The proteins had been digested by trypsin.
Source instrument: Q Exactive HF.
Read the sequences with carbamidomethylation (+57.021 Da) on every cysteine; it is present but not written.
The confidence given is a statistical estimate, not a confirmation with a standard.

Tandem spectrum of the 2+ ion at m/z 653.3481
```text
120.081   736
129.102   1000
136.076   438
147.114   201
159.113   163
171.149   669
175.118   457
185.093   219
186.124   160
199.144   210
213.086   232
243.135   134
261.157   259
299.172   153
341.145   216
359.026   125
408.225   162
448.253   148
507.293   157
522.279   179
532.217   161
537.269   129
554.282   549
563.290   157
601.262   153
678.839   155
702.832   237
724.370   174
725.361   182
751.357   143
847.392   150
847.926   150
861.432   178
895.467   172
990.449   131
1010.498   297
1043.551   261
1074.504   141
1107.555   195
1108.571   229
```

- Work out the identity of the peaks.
  y1 = 147.114; y3 = 261.157; y4 = 408.225; y5 = 507.293; y8 = 895.467; y9 = 1010.498; y10 = 1107.555; y10(2+) = 554.282; b2 = 199.144; y1-H2O = 129.102; y2-H2O = 186.124; y10-CH4SO = 1043.551; y10-CH4SO(2+) = 522.279; a2 = 171.149; internal PDQ = 341.145; internal PDQLM[Oxidation] = 601.262; immonium F = 120.081

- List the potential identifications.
  VVPDQLM[Oxidation]VFGGK (0.99)

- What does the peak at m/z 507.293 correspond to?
  m/z 507.293 is y5: the last 5 residues (VFGGK), charge 1+.

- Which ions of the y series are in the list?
  y1, y3, y4, y5, y8, y9 and y10.

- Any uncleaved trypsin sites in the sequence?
  Count: 0.

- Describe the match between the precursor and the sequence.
  The calculated m/z comes out at 653.3472, for an error of +1.4 ppm.